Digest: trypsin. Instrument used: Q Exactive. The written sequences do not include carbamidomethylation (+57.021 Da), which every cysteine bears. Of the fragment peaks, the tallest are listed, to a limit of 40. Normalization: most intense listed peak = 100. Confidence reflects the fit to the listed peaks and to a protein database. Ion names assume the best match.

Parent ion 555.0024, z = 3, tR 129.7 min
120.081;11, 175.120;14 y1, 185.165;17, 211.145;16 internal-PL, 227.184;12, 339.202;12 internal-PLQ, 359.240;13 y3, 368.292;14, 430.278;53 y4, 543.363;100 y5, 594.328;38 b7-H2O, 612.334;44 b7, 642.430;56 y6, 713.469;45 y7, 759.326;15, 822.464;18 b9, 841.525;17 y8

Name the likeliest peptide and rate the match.
APLATSAPLQAVIAALR
P(correct): 99%

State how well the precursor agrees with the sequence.
By calculation the m/z is 555.0016, which means an error of +1.5 ppm.

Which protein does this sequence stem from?
Histidine ammonia-lyase (hutH, A1AZX9), residues 455 to 471.